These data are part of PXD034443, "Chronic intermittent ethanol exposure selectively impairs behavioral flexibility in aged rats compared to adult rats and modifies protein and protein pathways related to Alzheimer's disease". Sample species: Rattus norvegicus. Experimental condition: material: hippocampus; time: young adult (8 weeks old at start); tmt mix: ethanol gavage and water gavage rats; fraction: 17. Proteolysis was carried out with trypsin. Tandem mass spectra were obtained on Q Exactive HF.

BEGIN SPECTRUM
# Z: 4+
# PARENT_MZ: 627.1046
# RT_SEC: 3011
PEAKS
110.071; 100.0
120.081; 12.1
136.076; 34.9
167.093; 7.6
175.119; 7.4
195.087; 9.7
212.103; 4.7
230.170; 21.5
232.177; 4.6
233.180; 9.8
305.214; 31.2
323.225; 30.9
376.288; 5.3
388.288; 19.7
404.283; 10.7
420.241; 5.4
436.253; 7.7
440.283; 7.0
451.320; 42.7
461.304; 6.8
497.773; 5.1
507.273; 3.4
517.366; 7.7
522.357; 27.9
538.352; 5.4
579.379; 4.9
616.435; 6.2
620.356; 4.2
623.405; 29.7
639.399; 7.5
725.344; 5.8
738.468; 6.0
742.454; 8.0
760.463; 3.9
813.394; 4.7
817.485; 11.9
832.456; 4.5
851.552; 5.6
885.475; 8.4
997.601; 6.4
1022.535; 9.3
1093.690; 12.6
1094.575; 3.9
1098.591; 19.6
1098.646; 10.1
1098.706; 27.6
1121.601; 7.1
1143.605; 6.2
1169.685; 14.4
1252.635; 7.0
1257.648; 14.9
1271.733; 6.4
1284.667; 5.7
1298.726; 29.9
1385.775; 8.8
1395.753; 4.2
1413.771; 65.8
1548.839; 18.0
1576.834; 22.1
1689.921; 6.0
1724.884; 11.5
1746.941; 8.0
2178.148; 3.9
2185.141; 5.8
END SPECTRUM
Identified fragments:
451.320	y1
522.357	y2
623.405	y3
760.463	y4
817.485	y5
436.253	b1
997.601	b3
1098.646	b4
1169.685	b5
1298.726	b6
742.454	y4-H2O
1395.753	b7-NH3
110.071	H immonium
136.076	Y immonium
305.214	intact tag
Matches:
1) [+304.2071]-MK[+304.2071]ETAENYLGHTAK[+304.2071] (confidence 99%)
Modifications: a TMTpro tag on the N-terminus, a TMTpro tag on K2 and a TMTpro tag on K14
Chemical formula: C92[13C]21H184N22[15N]6O32S
Theoretical neutral mass: 2504.3879 Da
Intensity explained: 41%
Backbone bonds with an ion: 10 of 13
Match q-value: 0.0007
Organism: Rattus norvegicus
Measured neutral mass: 2504.389 Da
Order taken from the database: K2-E3, N7-L9